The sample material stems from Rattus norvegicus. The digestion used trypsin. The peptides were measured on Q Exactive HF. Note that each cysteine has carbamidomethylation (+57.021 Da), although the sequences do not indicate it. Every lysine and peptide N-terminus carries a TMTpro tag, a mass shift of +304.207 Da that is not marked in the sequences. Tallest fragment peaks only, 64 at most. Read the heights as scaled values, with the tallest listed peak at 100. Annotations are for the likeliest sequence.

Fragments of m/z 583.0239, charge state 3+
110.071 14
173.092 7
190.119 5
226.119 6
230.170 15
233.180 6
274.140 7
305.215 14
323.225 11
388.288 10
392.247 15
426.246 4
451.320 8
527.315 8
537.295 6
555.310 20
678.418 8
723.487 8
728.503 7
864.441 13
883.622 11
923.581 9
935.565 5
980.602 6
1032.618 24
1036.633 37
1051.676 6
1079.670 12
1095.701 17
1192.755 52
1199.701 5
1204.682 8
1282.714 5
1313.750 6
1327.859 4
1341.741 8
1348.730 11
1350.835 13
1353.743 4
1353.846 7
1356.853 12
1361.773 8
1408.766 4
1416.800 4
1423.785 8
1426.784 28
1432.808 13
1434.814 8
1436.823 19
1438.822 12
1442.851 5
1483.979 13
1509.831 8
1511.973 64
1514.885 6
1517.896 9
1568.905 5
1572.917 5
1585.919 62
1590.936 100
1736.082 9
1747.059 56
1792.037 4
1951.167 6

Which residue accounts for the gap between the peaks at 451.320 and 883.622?
That is a gap of 432.302, so it matches lysine (K) with a TMTpro tag (residue mass 432.302).

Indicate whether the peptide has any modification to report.
No reportable modification.

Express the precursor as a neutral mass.
By the relation M = (m/z − 1.00728) × 3, M is 1746.050 Da.

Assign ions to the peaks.
451.32 -> y1 +K, 883.62 -> y2 +K, 1095.70 -> y4 +PD, 1192.76 -> y5 +P, 678.42 -> y6 2+ +Y, 392.25 -> b1 +S, 555.31 -> b2 +Y, 864.44 -> b5 +PPD, 537.30 -> b2-H2O, 527.32 -> a2, 1747.06 -> precursor, 305.22 -> tag ion

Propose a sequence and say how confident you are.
{"SYPPDKK": "99%"}

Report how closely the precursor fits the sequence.
Calculated m/z: 583.0239; error: +0.1 ppm.

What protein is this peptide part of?
Pleckstrin and Sec7 domain containing 3 (Psd3, A0A8I5Y8H6), residues 1200 to 1206.

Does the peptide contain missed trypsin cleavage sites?
After K6; 1 in total.

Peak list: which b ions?
b1, b2 and b5.